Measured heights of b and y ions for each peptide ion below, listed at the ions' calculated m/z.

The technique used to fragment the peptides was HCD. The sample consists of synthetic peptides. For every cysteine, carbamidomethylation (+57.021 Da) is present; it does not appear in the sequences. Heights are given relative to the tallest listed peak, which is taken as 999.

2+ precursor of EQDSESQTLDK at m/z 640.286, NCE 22
147.113	150	y_1
258.108	240	b_2
262.140	450	y_2
373.135	30	b_3
375.224	200	y_3
454.222	30	y_8^2
460.167	20	b_4
476.271	400	y_4
511.735	80	y_9^2
575.765	70	y_10^2
589.210	30	b_5
604.330	220	y_5
691.362	999	y_6
820.405	400	y_7
905.348	10	b_8
907.437	340	y_8
1022.464	689	y_9
1133.459	20	b_10

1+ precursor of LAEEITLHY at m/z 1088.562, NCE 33
185.128	70	b_2
314.171	100	b_3
319.140	999	y_2
432.224	220	y_3
443.214	350	b_4
533.272	290	y_4
556.298	130	b_5
646.356	100	y_5
657.345	270	b_6
770.429	100	b_7
775.398	60	y_6
904.441	50	y_7
907.488	270	b_8
975.478	20	y_8

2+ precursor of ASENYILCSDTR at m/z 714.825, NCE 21
159.076	30	b_2
175.119	30	y_1
276.167	120	y_2
288.119	30	b_3
391.194	80	y_3
402.162	100	b_4
478.226	220	y_4
565.225	320	b_5
571.269	30	y_9^2
635.790	120	y_10^2
638.256	599	y_5
678.309	250	b_6
679.306	90	y_11^2
751.340	999	y_6
791.393	120	b_7
864.424	689	y_7
951.424	50	b_8
1027.488	210	y_8
1038.456	20	b_9
1141.531	140	y_9
1153.483	40	b_10
1270.573	20	y_10

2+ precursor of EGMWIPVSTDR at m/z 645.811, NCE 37
175.119	190	y_1
187.071	90	b_2
318.112	120	b_3
337.677	30	y_6^2
478.226	50	y_4
504.191	60	b_4
577.294	30	y_5
617.275	30	b_5
674.347	999	y_6
787.431	160	y_7
973.510	110	y_8

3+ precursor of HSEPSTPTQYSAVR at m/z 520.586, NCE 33
175.119	250	y_1
216.632	10	y_4^2
225.098	300	b_2
226.100	30	b_4^2
274.187	70	y_2
298.164	30	y_5^2
345.224	150	y_3
354.141	509	b_3
362.193	20	y_6^2
432.257	679	y_4
451.194	30	b_4
461.243	320	y_8^2
511.767	70	y_9^2
538.226	180	b_5
595.320	999	y_5
639.273	460	b_6
723.378	619	y_6
824.426	370	y_7
837.374	40	b_8
921.479	250	y_8
965.432	50	b_9

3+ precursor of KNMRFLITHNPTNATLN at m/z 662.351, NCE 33
133.061	999	y_1
246.145	250	y_2
452.265	20	b_7^2
530.287	50	b_4
571.319	90	b_9^2
628.340	490	b_10^2
676.866	60	b_11^2
677.355	40	b_5
727.390	110	b_12^2
784.412	270	b_13^2
790.439	50	b_6
806.434	80	y_14^2
819.930	290	b_14^2
870.454	190	b_15^2
871.954	40	y_15^2
903.523	80	b_7
926.996	40	b_16^2
1004.571	40	b_8
1141.630	80	b_9
1255.673	120	b_10

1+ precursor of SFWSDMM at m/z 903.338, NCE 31
150.058	150	y_1
235.108	999	b_2
281.099	659	y_2
396.126	130	y_3
421.187	949	b_3
508.219	470	b_4
623.246	390	b_5
669.237	170	y_5
754.286	230	b_6

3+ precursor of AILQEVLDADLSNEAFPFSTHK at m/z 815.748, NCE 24
147.113	30	y_1
185.128	709	b_2
284.172	40	y_2
298.213	300	b_3
358.690	80	y_6^2
385.219	50	y_3
426.271	110	b_4
432.224	50	y_7^2
467.743	30	y_8^2
472.251	60	y_4
555.314	210	b_5
589.285	40	y_10^2
619.320	30	y_5
632.801	70	y_11^2
654.382	210	b_6
689.344	70	y_12^2
716.373	789	y_6
746.857	80	y_13^2
767.466	80	b_7
782.376	180	y_14^2
839.889	410	y_15^2
863.441	260	y_7
882.493	30	b_8
896.431	719	y_16^2
934.478	220	y_8
945.965	599	y_17^2
953.530	30	b_9
1010.487	999	y_18^2
1063.521	80	y_9
1068.557	70	b_10
1074.516	569	y_19^2
1131.058	639	y_20^2
1177.564	90	y_10
1181.641	30	b_11
1264.596	140	y_11
1377.680	40	y_12
1492.707	40	y_13
1563.744	30	y_14
1678.771	20	y_15
1791.855	10	y_16

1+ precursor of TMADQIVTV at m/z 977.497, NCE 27
219.134	40	y_2
233.095	80	b_2
304.133	70	b_3
318.202	20	y_3
419.159	180	b_4
431.286	10	y_4
547.218	509	b_5
559.345	30	y_5
660.302	999	b_6
759.371	529	b_7
860.418	180	b_8

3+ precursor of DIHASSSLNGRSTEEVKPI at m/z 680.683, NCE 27
132.102	34	y_1
229.155	999	y_2
357.250	69	y_3
366.177	241	b_3
437.214	86	b_4
456.318	17	y_4
524.246	34	b_5
728.345	121	b_14^2
758.902	34	y_14^2
792.866	396	b_15^2
802.418	121	y_15^2
837.936	207	y_16^2
842.400	431	b_16^2
906.466	465	y_17^2

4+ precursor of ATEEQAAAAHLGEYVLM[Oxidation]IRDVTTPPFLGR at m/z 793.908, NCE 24
173.092	666	b_2
302.135	166	b_3
343.703	687	y_6^2
394.227	62	y_7^2
431.177	270	b_4
490.725	62	b_10^2
547.267	42	b_11^2
559.236	187	b_5
575.778	21	b_12^2
589.346	187	y_5
630.273	166	b_6
640.299	42	b_13^2
686.398	416	y_6
701.310	104	b_7
721.831	83	b_14^2
759.909	104	y_13^2
762.379	42	b_21^3
771.365	83	b_15^2
772.347	21	b_8
777.416	166	y_20^3
787.446	62	y_7
796.062	42	b_22^3
801.095	187	y_21^3
816.451	250	y_14^2
824.774	437	y_22^3
843.384	21	b_9
848.453	666	y_23^3
865.985	104	y_15^2
872.132	937	y_24^3
888.494	62	y_8
914.818	603	y_25^3
947.516	125	y_16^2
957.832	770	y_26^3
1000.846	999	y_27^3
1012.038	62	y_17^2
1034.529	62	y_28^3
1040.548	312	y_18^2
1097.090	125	y_19^2
1143.065	21	b_21^2
1150.549	42	b_12
1165.620	42	y_20^2
1193.589	21	b_22^2
1201.138	21	y_21^2
1236.657	42	y_22^2
1244.113	104	b_23^2
1272.176	21	y_23^2
1279.591	21	b_13